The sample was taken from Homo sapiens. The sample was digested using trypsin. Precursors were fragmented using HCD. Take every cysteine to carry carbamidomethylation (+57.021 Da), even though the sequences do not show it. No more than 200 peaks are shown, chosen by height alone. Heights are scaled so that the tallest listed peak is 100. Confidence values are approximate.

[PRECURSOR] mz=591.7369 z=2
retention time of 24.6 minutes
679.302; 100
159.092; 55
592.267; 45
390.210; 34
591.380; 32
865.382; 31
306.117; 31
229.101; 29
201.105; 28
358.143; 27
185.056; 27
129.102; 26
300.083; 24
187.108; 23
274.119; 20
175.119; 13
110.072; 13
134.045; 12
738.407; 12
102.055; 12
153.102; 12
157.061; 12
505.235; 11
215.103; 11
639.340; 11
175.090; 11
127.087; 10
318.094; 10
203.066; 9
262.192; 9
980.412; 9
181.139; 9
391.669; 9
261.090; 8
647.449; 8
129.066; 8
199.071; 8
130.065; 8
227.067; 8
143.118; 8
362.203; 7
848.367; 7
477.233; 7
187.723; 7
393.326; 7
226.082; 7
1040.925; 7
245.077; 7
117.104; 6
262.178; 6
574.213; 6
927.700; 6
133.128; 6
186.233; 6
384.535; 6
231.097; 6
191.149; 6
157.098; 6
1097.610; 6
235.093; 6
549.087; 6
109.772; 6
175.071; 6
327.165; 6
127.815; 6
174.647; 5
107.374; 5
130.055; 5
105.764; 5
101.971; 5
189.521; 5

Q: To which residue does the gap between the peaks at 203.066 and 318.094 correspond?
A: A difference of 115.028 is observed; it matches aspartate (D), residue mass 115.027.

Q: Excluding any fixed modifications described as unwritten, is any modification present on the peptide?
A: Yes, specifically deamidation on N1.

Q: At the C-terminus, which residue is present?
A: Arginine, R.

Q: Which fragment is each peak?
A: 159.092 = imm W | 175.071 = a2 | 175.119 = y1 | 185.056 = b2-H2O | 203.066 = b2 | 300.083 = b3-H2O | 318.094 = b3 | 390.210 = y3 | 505.235 = y4 | 679.302 = y6 | 865.382 = y7 | 980.412 = y8

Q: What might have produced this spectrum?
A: N(deam)SDWSSDTNR, probability 99%